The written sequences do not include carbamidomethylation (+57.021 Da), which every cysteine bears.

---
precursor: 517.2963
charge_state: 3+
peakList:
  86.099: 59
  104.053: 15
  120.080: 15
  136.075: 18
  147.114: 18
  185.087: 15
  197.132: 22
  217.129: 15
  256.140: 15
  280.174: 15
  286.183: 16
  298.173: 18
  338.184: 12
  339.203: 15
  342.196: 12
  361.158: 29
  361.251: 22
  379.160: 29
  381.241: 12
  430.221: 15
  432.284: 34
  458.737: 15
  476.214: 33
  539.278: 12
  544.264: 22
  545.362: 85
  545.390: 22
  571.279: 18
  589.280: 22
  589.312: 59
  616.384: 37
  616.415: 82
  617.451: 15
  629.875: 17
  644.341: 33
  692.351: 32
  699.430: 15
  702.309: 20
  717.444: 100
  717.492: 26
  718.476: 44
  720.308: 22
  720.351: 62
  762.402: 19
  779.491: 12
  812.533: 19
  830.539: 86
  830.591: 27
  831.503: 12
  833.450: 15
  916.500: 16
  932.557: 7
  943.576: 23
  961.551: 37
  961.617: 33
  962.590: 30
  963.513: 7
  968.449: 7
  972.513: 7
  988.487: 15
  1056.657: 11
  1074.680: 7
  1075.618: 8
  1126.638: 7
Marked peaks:
ion	m/z
y1 +K	147.11
y3 +TL	361.25
y4 +A	432.28
y5 +L	545.36
y6 +A	616.42
y7 +T	717.44
y8 +L	830.54
y10 +IM	1074.68
y12^2+ +SP	629.88
b4	379.16
b5 +P	476.21
b6 +I	589.31
b7 +M	720.35
y7-H2O	699.43
y8-H2O	812.53
y9-H2O	943.58
y10-H2O	1056.66
b4-H2O	361.16
b6-H2O	571.28
a7	692.35
imm L/I	86.10
imm M	104.05
imm Y	136.08
Proposed peptide: AGYSPIMLTALATLK
Certainty: firm
Modified residues: none
Error: +5.5 ppm
Share of listed intensity explained: 54%
Source protein: KN motif and ankyrin repeat domain-containing protein 2 (KANK2, Q63ZY3)
Position in protein: 700-714
Neutral mass: 1548.867 Da

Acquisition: This one is from Homo sapiens. Proteins were cut into peptides with trypsin. Tandem mass spectra were obtained on TripleTOF 5600.